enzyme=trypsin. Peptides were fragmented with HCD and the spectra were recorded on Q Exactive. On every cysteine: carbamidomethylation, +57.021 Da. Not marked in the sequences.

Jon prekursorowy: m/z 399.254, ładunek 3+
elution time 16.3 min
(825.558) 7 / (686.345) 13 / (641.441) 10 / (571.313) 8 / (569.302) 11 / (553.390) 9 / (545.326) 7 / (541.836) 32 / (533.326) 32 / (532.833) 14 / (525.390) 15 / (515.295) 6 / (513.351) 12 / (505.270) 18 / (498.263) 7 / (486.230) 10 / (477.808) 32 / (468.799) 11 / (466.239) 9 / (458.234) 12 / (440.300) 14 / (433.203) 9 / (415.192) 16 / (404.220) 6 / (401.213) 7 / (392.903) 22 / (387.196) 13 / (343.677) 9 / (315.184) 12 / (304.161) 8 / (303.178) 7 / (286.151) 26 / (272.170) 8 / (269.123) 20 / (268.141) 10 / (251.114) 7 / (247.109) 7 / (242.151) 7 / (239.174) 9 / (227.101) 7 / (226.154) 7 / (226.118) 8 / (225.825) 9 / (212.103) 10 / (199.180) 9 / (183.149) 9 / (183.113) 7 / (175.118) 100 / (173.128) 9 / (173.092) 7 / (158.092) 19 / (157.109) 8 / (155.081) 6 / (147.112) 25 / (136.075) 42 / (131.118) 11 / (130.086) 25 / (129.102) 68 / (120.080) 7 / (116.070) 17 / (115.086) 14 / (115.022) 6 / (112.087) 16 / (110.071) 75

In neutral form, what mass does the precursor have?
Neutral mass: 1194.740 Da; formula: (m/z − 1.00728) × 3.

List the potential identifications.
IQEALKRPIK (confident)

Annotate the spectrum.
147.11 is y1 | 513.35 is y4 | 641.44 is y5 | 825.56 is y7 | 477.81 is y8^2 | 541.84 is y9^2 | 242.15 is b2 | 129.10 is y1-18 | 130.09 is y1-17 | 468.80 is y8-18^2 | 532.83 is y9-18^2 | 533.33 is y9-17^2 | 112.09 is imm. R-17